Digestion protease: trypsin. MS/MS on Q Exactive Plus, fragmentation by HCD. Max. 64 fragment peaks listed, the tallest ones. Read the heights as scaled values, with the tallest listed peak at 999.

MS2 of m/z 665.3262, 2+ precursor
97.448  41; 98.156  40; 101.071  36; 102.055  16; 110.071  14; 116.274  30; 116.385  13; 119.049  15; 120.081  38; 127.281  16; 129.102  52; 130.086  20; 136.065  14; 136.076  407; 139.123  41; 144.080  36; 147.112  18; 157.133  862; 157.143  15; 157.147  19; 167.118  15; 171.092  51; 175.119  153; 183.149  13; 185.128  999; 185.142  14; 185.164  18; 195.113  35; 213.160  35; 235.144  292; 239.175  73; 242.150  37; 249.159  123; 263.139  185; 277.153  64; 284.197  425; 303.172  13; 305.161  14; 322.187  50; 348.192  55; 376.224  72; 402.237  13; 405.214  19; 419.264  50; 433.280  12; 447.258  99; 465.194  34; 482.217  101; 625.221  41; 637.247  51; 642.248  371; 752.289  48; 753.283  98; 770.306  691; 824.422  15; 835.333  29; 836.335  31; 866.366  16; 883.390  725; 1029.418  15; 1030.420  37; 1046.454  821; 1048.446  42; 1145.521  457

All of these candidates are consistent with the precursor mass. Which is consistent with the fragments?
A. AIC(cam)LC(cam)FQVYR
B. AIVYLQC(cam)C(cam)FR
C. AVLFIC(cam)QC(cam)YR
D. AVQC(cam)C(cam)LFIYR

B

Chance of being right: 0.99
Peaks accounted for: immonium Q (101.071), immonium F (120.081), immonium Y (136.076), a2 (157.133), b2-H2O (167.118), y1 (175.119), b2 (185.128), int. IV-CO (185.164), int. IV (213.160), int. VY-CO (235.144), int. LQ (242.150), int. YL-CO (249.159), int. VY (263.139), int. YL (277.153), b3 (284.197), y2-NH3 (305.161), y2 (322.187), int. IVY (376.224), int. YLQ (405.214), a4 (419.264), b4 (447.258), y3-NH3 (465.194), y3 (482.217), y4-NH3 (625.221), y4 (642.248), y5-NH3 (753.283), y5 (770.306), y6-NH3 (866.366), y6 (883.390), y7-NH3 (1029.418), y7 (1046.454), y8 (1145.521)